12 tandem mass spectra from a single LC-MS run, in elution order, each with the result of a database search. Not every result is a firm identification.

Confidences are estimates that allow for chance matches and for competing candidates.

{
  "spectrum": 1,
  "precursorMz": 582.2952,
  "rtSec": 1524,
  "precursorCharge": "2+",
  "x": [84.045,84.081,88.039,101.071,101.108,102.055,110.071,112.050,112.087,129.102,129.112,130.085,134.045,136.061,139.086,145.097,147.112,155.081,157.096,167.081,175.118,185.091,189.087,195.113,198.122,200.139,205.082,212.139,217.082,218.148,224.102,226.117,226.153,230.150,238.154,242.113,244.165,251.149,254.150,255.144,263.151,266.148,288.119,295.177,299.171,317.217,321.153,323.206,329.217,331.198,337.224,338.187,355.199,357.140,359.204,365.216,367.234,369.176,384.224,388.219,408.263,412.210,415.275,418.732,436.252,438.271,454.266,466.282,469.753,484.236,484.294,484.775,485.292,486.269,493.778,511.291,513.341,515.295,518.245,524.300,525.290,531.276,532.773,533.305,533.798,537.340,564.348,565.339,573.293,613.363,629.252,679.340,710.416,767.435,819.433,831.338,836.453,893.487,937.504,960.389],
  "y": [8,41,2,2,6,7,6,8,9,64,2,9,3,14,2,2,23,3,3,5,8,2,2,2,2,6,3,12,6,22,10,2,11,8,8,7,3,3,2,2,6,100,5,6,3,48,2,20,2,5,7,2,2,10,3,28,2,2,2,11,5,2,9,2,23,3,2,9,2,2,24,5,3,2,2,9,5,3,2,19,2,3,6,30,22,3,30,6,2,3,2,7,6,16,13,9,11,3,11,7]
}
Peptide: KTS(ph)GPPKGPSK (0.98)
What each peak is: 147.112 is y1; 331.198 is y3; 388.219 is y4; 613.363 is y6; 710.416 is y7; 767.435 is y8; 384.224 is y8++; 518.245 is y10++; 230.150 is b2; 129.102 is y1-H2O; 130.085 is y1-NH3; 836.453 is y9-H3PO4; 418.732 is y9-H3PO4++; 937.504 is y10-H3PO4; 212.139 is b2-H2O; 299.171 is b3-H3PO4; 101.108 is a1; 533.305 is p-H3PO4++; 573.293 is p-H2O++; 84.081 is imm K-NH3

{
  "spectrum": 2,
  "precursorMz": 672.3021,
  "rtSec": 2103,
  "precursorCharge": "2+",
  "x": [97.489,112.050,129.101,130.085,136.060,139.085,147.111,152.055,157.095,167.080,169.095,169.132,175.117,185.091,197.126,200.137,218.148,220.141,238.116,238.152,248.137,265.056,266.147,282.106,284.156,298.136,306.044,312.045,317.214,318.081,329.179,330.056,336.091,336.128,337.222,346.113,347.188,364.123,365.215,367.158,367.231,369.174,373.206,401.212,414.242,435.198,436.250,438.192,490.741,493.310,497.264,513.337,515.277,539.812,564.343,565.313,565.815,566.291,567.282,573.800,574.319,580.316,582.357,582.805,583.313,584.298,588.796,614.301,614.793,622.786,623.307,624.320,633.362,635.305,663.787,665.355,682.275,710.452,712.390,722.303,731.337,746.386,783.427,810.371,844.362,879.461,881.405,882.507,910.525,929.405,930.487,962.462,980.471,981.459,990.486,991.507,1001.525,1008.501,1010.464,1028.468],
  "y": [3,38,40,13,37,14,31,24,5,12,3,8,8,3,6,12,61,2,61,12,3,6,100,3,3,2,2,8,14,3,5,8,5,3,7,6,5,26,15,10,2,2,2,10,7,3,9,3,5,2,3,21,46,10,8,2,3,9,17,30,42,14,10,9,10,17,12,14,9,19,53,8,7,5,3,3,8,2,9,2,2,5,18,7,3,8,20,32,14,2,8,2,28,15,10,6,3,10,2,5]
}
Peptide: S(ph)PVVAKS(ph)PAEAK (0.99)
From protein: Neurofilament heavy polypeptide (Nefh, P16884)
What each peak is: 147.111 is y1; 218.148 is y2; 347.188 is y3; 515.277 is y5; 682.275 is y6; 810.371 is y7; 881.405 is y8; 980.471 is y9; 490.741 is y9++; 588.796 is y11++; 265.056 is b2; 364.123 is b3; 129.101 is y1-H2O; 130.085 is y1-NH3; 200.137 is y2-H2O; 329.179 is y3-H2O; 497.264 is y5-H2O; 584.298 is y6-H3PO4; 712.390 is y7-H3PO4; 783.427 is y8-H3PO4; 962.462 is y9-H2O; 539.812 is y11-H3PO4++; 167.080 is b2-H3PO4; 266.147 is b3-H3PO4; 346.113 is b3-H2O; 365.215 is b4-H3PO4; 436.250 is b5-H3PO4; 564.343 is b6-H3PO4; 731.337 is b7-H3PO4; 1028.468 is b10-H3PO4; 336.128 is a3; 623.307 is p-H3PO4++; 663.787 is p-NH3++; 169.095 is int. PA; 169.132 is int. PV-CO; 197.126 is int. PV; 298.136 is int. PAE; 318.081 is int. S(ph)PA-H2O; 336.091 is int. S(ph)PA; 367.231 is int. PVVA; 369.174 is int. PAEA

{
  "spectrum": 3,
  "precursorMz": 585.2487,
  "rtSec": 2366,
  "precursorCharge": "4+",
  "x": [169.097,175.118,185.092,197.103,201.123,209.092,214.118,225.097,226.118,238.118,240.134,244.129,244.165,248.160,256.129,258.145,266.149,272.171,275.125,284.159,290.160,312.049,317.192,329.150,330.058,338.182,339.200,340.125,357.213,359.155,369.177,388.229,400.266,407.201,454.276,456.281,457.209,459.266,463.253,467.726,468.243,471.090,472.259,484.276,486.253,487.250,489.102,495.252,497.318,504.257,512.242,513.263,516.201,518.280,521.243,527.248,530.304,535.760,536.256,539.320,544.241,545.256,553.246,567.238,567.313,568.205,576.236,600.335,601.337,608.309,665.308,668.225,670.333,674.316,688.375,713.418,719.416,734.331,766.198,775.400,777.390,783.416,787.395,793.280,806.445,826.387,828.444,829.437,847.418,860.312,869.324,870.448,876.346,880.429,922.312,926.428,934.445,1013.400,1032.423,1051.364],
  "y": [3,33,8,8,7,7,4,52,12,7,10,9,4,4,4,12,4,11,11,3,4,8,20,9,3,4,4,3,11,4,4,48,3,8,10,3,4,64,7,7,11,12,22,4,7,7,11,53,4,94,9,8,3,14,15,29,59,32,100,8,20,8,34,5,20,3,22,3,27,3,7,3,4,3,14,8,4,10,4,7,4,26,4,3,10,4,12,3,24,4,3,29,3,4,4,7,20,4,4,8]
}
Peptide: HSDS(ph)GSDSKHEASASSSAAAAAAR (0.60); alternatively HSDSGS(ph)DSKHEASASSSAAAAAAR (0.20); alternatively none of these (0.20)
What each peak is (best match): 175.118 is y1; 317.192 is y3; 388.229 is y4; 459.266 is y5; 530.304 is y6; 601.337 is y7; 688.375 is y8; 775.400 is y9; 225.097 is b2; 340.125 is b3; 766.198 is b7; 869.324 is b17++; 670.333 is y15-H2O++; 668.225 is b7-H3PO4; 860.312 is b17-H2O++; 197.103 is a2; 214.118 is int. AAA; 359.155 is int. EASA

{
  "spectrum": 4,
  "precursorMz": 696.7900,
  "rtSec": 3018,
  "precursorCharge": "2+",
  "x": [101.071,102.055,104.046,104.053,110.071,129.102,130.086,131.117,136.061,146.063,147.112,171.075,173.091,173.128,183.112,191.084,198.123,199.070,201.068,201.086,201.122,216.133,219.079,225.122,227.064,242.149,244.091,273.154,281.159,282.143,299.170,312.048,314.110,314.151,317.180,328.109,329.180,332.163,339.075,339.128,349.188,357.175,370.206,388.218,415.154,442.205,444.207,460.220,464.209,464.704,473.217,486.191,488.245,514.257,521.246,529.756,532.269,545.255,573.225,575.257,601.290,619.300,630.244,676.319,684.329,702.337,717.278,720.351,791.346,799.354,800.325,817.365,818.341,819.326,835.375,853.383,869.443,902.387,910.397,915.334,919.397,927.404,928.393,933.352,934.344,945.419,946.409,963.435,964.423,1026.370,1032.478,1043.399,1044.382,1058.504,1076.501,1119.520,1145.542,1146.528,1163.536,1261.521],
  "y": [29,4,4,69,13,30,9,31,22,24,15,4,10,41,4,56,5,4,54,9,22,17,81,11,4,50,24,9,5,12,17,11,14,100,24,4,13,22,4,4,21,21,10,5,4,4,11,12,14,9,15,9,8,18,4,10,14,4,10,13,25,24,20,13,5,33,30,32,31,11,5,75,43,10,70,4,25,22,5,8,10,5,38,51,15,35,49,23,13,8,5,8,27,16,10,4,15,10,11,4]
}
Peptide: MSLQDTSGSATS(ph)K (0.98)
From protein: Microtubule-associated protein 2 (Map2, P15146)
What each peak is: 147.112 is y1; 314.110 is y2; 415.154 is y3; 486.191 is y4; 573.225 is y5; 630.244 is y6; 717.278 is y7; 933.352 is y9; 1261.521 is y12; 219.079 is b2; 332.163 is b3; 460.220 is b4; 129.102 is y1-H2O; 130.086 is y1-NH3; 216.133 is y2-H3PO4; 317.180 is y3-H3PO4; 388.218 is y4-H3PO4; 532.269 is y6-H3PO4; 619.300 is y7-H3PO4; 720.351 is y8-H3PO4; 835.375 is y9-H3PO4; 915.334 is y9-H2O; 963.435 is y10-H3PO4; 1043.399 is y10-H2O; 1044.382 is y10-NH3; 1163.536 is y12-H3PO4; 201.068 is b2-H2O; 314.151 is b3-H2O; 442.205 is b4-H2O; 191.084 is a2; 173.091 is int. AT; 173.128 is int. SL-CO; 183.112 is int. SL-H2O; 201.122 is int. SL; 242.149 is int. LQ; 244.091 is int. QD; 329.180 is int. SLQ; 357.175 is int. LQD; 444.207 is int. SLQD; 101.071 is imm Q; 104.053 is imm M

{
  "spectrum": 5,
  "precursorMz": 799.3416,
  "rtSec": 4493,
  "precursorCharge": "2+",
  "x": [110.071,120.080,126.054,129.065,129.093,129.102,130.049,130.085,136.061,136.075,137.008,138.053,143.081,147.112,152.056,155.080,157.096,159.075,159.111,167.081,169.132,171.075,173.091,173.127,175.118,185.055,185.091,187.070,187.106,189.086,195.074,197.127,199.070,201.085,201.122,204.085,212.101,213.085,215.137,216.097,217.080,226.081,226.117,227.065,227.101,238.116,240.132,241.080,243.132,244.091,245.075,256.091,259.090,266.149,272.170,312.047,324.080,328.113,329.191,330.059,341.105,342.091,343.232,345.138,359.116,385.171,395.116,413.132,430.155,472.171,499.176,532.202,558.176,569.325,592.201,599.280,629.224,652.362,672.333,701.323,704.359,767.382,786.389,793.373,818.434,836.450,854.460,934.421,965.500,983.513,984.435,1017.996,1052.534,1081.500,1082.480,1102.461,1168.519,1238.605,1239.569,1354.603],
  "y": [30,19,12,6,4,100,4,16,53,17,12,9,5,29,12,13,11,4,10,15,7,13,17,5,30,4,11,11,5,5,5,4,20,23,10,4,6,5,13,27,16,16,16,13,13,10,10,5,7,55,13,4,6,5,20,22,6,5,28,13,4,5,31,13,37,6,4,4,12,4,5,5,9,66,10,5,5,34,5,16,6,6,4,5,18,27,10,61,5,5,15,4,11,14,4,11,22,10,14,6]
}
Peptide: NEDASFPST(ph)PEPVK (0.90); alternatively NEDASFPS(ph)TPEPVK (0.10)
From protein: Reticulon-4 (Rtn4, Q9JK11)
What each peak is (best match): 147.112 is y1; 343.232 is y3; 569.325 is y5; 934.421 is y8; 1081.500 is y9; 1168.519 is y10; 1239.569 is y11; 244.091 is b2; 359.116 is b3; 430.155 is b4; 129.102 is y1-H2O; 130.085 is y1-NH3; 652.362 is y6-H3PO4; 836.450 is y8-H3PO4; 983.513 is y9-H3PO4; 226.081 is b2-H2O; 227.065 is b2-NH3; 341.105 is b3-H2O; 342.091 is b3-NH3; 413.132 is b4-NH3; 499.176 is b5-H2O; 216.097 is a2; 592.201 is int. PST(ph)PE; 120.080 is imm F

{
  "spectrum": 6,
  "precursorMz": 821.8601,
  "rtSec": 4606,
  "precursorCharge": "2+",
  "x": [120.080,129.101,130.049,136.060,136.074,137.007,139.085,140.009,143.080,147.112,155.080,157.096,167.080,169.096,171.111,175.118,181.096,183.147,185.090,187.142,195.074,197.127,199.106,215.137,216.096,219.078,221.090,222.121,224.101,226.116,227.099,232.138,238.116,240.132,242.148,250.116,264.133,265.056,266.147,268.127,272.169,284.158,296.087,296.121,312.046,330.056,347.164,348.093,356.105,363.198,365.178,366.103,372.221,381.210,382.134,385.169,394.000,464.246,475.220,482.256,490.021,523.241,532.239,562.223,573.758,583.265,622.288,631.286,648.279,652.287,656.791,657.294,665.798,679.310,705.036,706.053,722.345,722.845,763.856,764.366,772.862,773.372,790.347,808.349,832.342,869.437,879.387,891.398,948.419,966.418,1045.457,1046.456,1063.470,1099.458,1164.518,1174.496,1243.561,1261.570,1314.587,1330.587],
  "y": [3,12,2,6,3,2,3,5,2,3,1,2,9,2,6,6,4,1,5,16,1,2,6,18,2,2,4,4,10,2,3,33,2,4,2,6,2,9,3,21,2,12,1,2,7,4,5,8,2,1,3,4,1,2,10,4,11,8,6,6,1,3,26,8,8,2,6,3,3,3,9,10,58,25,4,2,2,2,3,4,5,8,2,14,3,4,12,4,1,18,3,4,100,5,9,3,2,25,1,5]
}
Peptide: TLS(ph)PTPSAEGFQDGR (0.99)
From protein: Actin-binding LIM protein 1 (Ablim1, A0A8I5Y6A1)
What each peak is: 175.118 is y1; 232.138 is y2; 347.164 is y3; 475.220 is y4; 622.288 is y5; 679.310 is y6; 808.349 is y7; 879.387 is y8; 966.418 is y9; 1063.470 is y10; 532.239 is y10++; 1164.518 is y11; 1261.570 is y12; 631.286 is y12++; 215.137 is b2; 382.134 is b3; 790.347 is y7-H2O; 1045.457 is y10-H2O; 573.758 is y11-H2O++; 1243.561 is y12-H2O; 1330.587 is y13-H3PO4; 665.798 is y13-H3PO4++; 722.345 is y14-H3PO4++; 197.127 is b2-H2O; 284.158 is b3-H3PO4; 381.210 is b4-H3PO4; 482.256 is b5-H3PO4; 562.223 is b5-H2O; 187.142 is a2; 772.862 is p-H3PO4++; 157.096 is int. PS-CO; 167.080 is int. PS-H2O; 171.111 is int. PT-CO; 181.096 is int. PT-H2O; 185.090 is int. PS; 199.106 is int. PT; 265.056 is int. S(ph)P; 348.093 is int. S(ph)PT-H2O; 366.103 is int. S(ph)PT; 385.169 is int. PSAE; 583.265 is int. PTPSAE; 120.080 is imm F; 722.845 is y14-H3PO4++ isotope; 1046.456 is y10-H2O isotope

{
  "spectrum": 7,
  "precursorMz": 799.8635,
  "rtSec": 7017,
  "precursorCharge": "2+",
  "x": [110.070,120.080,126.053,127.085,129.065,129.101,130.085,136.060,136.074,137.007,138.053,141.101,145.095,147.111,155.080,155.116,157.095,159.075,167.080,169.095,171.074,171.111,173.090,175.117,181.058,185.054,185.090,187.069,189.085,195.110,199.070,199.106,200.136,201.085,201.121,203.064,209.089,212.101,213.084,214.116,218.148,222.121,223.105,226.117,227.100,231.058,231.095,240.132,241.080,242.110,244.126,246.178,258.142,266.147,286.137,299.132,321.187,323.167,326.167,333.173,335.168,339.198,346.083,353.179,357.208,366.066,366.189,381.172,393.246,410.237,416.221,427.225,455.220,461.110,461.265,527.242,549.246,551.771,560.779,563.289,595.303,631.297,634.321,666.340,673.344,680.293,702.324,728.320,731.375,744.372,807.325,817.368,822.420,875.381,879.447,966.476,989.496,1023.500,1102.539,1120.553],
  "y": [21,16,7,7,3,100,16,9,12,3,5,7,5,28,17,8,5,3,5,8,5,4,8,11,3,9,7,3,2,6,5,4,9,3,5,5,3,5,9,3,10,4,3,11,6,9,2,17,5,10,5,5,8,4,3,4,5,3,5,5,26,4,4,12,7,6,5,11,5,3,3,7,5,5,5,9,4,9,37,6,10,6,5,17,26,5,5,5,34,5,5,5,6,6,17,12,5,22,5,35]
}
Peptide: (pyro)-QSS(ph)LPGSGGVASDFVK (0.80); alternatively (pyro)-QS(ph)SLPGSGGVASDFVK (0.10)
What each peak is (best match): 147.111 is y1; 246.178 is y2; 393.246 is y3; 595.303 is y5; 666.340 is y6; 822.420 is y8; 879.447 is y9; 966.476 is y10; 1023.500 is y11; 1120.553 is y12; 560.779 is y12++; 199.070 is b2; 366.066 is b3; 129.101 is y1-H2O; 130.085 is y1-NH3; 1102.539 is y12-H2O; 551.771 is y12-H2O++; 181.058 is b2-H2O; 381.172 is b4-H3PO4; 171.074 is a2; 214.116 is int. GGV; 240.132 is int. VAS-H2O; 242.110 is int. PGS; 258.142 is int. VAS; 299.132 is int. PGSG; 455.220 is int. PGSGGV; 120.080 is imm F

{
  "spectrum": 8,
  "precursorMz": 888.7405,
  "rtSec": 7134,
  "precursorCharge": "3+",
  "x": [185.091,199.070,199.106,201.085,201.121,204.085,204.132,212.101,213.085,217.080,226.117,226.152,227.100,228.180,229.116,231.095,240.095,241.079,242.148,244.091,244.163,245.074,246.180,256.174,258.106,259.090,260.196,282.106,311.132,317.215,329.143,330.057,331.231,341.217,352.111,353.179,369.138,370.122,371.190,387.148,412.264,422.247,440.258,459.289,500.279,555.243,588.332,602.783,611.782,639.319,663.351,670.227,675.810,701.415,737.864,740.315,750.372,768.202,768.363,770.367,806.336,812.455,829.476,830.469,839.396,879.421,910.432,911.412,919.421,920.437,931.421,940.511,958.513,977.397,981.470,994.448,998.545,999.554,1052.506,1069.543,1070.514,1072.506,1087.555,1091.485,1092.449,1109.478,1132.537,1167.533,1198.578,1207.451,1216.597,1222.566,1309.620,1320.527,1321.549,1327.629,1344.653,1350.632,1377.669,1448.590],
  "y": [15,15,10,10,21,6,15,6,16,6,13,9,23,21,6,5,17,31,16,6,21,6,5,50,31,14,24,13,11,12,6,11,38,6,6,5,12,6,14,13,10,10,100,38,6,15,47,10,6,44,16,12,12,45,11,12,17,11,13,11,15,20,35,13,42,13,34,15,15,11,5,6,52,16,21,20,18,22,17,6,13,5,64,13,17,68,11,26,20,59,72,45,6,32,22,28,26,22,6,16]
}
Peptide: RVPSPGS(ph)SEDDLQEEEQLEQAIK (0.80); alternatively RVPSPGSS(ph)EDDLQEEEQLEQAIK (0.15)
From protein: Secretogranin-2 (Scg2, P10362)
What each peak is (best match): 260.196 is y2; 331.231 is y3; 459.289 is y4; 588.332 is y5; 701.415 is y6; 829.476 is y7; 958.513 is y8; 1087.555 is y9; 1216.597 is y10; 1344.653 is y11; 256.174 is b2; 440.258 is b4; 977.397 is b9; 1207.451 is b11; 1320.527 is b12; 1448.590 is b13; 812.455 is y7-NH3; 940.511 is y8-H2O; 1069.543 is y9-H2O; 1070.514 is y9-NH3; 1198.578 is y10-H2O; 1327.629 is y11-NH3; 422.247 is b4-H2O; 663.351 is b7-H3PO4; 879.421 is b9-H3PO4; 994.448 is b10-H3PO4; 1109.478 is b11-H3PO4; 555.243 is b11-H3PO4++; 1222.566 is b12-H3PO4; 611.782 is b12-H3PO4++; 1350.632 is b13-H3PO4; 675.810 is b13-H3PO4++; 228.180 is a2; 412.264 is a4; 185.091 is int. PS; 199.070 is int. SE-H2O; 201.121 is int. DL-CO; 217.080 is int. SE; 229.116 is int. DL; 231.095 is int. EE-CO; 240.095 is int. QE-H2O; 241.079 is int. EE-H2O; 242.148 is int. LQ; 245.074 is int. ED; 258.106 is int. QE; 259.090 is int. EE; 311.132 is int. EQA-H2O; 329.143 is int. EQA; 353.179 is int. LQE-H2O; 369.138 is int. QEE-H2O; 371.190 is int. LQE; 387.148 is int. QEE

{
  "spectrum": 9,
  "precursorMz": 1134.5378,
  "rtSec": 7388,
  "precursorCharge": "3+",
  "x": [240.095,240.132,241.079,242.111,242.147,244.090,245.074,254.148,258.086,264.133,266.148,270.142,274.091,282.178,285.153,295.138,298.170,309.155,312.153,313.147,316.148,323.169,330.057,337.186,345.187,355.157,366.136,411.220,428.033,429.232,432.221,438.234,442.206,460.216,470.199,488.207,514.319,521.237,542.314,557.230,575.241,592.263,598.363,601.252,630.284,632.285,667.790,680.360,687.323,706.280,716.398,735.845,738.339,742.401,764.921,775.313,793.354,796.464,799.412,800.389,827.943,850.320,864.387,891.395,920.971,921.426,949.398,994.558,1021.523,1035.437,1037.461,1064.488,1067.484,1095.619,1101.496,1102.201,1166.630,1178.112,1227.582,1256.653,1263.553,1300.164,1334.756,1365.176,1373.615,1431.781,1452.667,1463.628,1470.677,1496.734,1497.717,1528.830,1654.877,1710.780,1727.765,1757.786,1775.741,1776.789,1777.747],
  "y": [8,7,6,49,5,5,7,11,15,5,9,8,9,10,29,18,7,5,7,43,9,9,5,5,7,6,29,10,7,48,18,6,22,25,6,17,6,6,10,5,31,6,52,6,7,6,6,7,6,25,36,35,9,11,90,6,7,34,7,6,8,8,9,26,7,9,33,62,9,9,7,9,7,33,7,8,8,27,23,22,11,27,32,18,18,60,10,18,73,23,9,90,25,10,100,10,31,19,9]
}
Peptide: SPGAFDMSGVGGSLAESVGS(ph)PPPAATPTPTPPTRK (0.98)
From protein: Epsin-1 (Epn1, O88339)
What each peak is: 598.363 is y5; 796.464 is y7; 994.558 is y9; 1095.619 is y10; 1166.630 is y11; 1431.781 is y14; 716.398 is y14++; 1528.830 is y15; 764.921 is y15++; 242.111 is b3; 313.147 is b4; 460.216 is b5; 575.241 is b6; 706.280 is b7; 850.320 is b9; 949.398 is b10; 1263.553 is b14; 1463.628 is b16; 1654.877 is y17-H3PO4; 827.943 is y17-H3PO4++; 1178.112 is y25-H3PO4++; 1365.176 is y29-H3PO4++; 295.138 is b4-H2O; 442.206 is b5-H2O; 557.230 is b6-H2O; 775.313 is b8-H2O; 285.153 is a4; 432.221 is a5; 240.132 is int. PAA; 266.148 is int. PPA; 270.142 is int. ATP; 316.148 is int. ESV; 337.186 is int. PPAA; 488.207 is int. PGAFD

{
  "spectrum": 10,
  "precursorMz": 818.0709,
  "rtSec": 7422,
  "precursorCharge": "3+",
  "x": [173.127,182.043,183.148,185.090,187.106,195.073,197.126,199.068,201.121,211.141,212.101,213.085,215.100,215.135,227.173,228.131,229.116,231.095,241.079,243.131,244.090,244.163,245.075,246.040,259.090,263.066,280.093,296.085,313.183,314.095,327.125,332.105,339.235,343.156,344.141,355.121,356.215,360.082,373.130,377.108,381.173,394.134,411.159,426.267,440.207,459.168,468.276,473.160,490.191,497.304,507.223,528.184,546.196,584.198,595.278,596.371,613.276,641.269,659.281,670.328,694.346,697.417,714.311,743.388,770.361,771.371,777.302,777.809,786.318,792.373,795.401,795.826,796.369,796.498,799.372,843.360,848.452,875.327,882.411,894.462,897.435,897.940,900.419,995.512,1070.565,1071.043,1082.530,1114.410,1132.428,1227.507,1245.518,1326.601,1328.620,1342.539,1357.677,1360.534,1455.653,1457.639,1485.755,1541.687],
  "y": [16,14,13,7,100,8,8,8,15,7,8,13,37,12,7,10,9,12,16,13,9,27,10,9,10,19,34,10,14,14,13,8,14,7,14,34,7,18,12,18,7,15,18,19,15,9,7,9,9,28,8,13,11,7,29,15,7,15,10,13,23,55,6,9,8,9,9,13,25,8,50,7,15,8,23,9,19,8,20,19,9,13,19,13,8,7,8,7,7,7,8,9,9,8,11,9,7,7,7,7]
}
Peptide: DVEDSLPIKESDETVTVALS(ph)PK (0.90)
From protein: Protein SON (Son, F1MAQ7)
What each peak is: 244.163 is y2; 411.159 is y3; 595.278 is y5; 694.346 is y6; 795.401 is y7; 894.462 is y8; 995.512 is y9; 1326.601 is y12; 1455.653 is y13; 792.373 is y14++; 897.435 is y16++; 215.100 is b2; 344.141 is b3; 459.168 is b4; 546.196 is b5; 659.281 is b6; 1328.620 is b12; 1457.639 is b13; 313.183 is y3-H3PO4; 394.134 is y3-NH3; 426.267 is y4-H3PO4; 507.223 is y4-NH3; 497.304 is y5-H3PO4; 596.371 is y6-H3PO4; 697.417 is y7-H3PO4; 1357.677 is y13-H3PO4; 1485.755 is y14-H3PO4; 743.388 is y14-H3PO4++; 848.452 is y16-H3PO4++; 528.184 is b5-H2O; 641.269 is b6-H2O; 1541.687 is b14-NH3; 187.106 is a2; 173.127 is int. SL-CO; 183.148 is int. LP-CO; 201.121 is int. SL; 211.141 is int. LP; 213.085 is int. ET-H2O; 229.116 is int. VE; 231.095 is int. ET; 245.075 is int. ED; 314.095 is int. EDS-H2O; 332.105 is int. EDS; 339.235 is int. PIK; 468.276 is int. PIKE; 670.328 is int. PIKESD; 897.940 is y16++ isotope

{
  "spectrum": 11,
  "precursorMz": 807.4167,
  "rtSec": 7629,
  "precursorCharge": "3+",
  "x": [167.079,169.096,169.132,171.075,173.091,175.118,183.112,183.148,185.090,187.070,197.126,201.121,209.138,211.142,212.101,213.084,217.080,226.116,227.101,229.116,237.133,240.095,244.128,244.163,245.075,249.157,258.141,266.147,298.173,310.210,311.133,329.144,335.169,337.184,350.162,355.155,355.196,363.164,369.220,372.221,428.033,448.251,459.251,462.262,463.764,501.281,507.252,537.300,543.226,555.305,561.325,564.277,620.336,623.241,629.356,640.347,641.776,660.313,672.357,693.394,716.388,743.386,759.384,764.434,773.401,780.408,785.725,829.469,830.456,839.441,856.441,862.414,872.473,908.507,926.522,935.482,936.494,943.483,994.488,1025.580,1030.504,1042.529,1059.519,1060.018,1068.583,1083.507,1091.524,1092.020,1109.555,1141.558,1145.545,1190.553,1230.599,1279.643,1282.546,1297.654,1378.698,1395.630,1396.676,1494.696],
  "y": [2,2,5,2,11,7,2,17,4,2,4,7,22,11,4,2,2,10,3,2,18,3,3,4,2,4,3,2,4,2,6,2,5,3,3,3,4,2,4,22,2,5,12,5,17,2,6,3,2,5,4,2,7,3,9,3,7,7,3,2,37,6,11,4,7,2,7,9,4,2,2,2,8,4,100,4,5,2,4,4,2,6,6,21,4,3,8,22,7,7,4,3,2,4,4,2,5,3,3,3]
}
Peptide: TASS(ph)PVLSDKTDLVPLSGLSPQK (0.75); alternatively TAS(ph)SPVLSDKTDLVPLSGLSPQK (0.15)
From protein: A-kinase anchor protein 6 (Akap6, Q9WVC7)
What each peak is (best match): 372.221 is y3; 459.251 is y4; 629.356 is y6; 716.388 is y7; 829.469 is y8; 926.522 is y9; 463.764 is y9++; 1025.580 is y10; 173.091 is b2; 623.241 is b6; 1282.546 is b12; 641.776 is b12++; 1395.630 is b13; 1494.696 is b14; 258.141 is y2-NH3; 355.196 is y3-NH3; 555.305 is y5-NH3; 908.507 is y9-H2O; 561.325 is y11-NH3++; 329.144 is b4-H3PO4; 1297.654 is b13-H3PO4; 298.173 is int. PLS; 310.210 is int. PVL

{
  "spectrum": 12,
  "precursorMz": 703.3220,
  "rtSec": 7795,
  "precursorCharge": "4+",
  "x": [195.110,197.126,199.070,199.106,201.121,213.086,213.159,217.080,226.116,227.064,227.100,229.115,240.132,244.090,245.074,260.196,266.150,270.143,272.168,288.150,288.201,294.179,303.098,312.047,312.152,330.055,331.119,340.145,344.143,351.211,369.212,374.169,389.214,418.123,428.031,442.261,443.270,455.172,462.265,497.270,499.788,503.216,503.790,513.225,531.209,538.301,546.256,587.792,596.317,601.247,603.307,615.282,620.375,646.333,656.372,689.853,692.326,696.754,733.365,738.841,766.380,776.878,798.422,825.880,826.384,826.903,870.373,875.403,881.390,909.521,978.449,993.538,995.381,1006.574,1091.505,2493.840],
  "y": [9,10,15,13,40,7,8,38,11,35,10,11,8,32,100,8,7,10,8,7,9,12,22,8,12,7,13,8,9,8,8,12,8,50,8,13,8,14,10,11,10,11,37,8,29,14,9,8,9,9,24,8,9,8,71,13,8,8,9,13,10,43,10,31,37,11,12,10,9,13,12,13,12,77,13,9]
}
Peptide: (ac)-MEDIDQSSLVSSSTDS(ph)PPRPPPAFK (0.98)
From protein: Reticulon-4 (Rtn4, Q9JK11)
What each peak is: 294.179 is y2; 462.265 is y4; 656.372 is y6; 909.521 is y8; 1006.574 is y9; 503.790 is y9++; 738.841 is y13++; 825.880 is y15++; 875.403 is y16++; 303.098 is b2; 418.123 is b3; 531.209 is b4; 538.301 is y10-H3PO4++; 646.333 is y12-H3PO4++; 689.853 is y13-H3PO4++; 733.365 is y14-H3PO4++; 776.878 is y15-H3PO4++; 266.150 is int. PPA; 331.119 is int. DQS; 344.143 is int. DID; 351.211 is int. PPR; 826.384 is y15++ isotope

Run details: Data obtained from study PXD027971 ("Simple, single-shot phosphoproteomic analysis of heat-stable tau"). Organisms in this study: Macaca mulatta and Rattus norvegicus. Protein cleavage by trypsin. Measurements were performed with Q Exactive as the instrument.